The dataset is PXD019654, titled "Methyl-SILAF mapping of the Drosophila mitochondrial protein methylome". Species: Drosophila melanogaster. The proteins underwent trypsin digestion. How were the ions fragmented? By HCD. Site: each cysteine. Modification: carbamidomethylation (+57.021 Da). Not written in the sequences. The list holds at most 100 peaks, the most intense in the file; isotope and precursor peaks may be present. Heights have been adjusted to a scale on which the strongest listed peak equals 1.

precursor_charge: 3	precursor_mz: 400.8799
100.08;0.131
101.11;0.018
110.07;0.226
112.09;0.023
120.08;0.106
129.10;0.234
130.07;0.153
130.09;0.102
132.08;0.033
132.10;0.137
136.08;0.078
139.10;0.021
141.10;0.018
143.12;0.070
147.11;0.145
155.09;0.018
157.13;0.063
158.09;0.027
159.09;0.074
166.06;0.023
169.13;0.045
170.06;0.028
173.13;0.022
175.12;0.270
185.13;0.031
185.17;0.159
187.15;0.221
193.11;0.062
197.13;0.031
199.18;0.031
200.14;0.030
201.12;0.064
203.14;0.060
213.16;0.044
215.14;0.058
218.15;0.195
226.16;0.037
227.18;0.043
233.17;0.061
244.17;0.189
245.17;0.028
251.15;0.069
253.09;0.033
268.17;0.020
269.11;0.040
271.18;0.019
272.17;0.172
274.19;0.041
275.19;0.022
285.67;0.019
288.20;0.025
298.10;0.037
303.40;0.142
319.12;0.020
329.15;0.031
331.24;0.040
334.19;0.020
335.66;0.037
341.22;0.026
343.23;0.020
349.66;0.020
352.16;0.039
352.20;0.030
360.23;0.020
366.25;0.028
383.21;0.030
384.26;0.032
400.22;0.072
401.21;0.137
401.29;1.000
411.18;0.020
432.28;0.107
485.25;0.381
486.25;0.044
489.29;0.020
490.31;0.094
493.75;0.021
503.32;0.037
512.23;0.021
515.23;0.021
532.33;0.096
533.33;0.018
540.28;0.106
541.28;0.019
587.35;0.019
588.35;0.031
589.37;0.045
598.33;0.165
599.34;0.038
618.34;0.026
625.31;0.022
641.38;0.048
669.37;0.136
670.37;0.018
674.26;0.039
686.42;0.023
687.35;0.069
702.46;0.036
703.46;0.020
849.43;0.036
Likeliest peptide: TLHCWATIAK
Est. probability: 0.99
Molecular formula: C54H85N15O14S; Calculated monoisotopic mass: 1199.6121 Da; Intensity explained: 24%; From protein: ADP,ATP carrier protein (sesB, Q26365); Protein positions: 268-277; Species: Drosophila melanogaster; Neutral mass: 1199.618 Da; Peptide ends: one end was not made by the enzyme; Order not shown by the fragments: T1-L2
Annotation: 129.10 y1-H2O, 110.07 immonium H, 187.15 a2, 218.15 y2, 147.11 y1, 432.28 y4, 130.09 y1-NH3, 159.09 immonium W, 201.12 y2-NH3, 215.14 b2, 331.24 y3, 503.32 y5, 849.43 y7, 197.13 b2-H2O, 200.14 y2-H2O, 352.20 b3, 512.23 b4, 493.75 y8++, 411.18 internal LHC, 349.66 b5++, 334.19 b3-H2O, 101.11 immonium K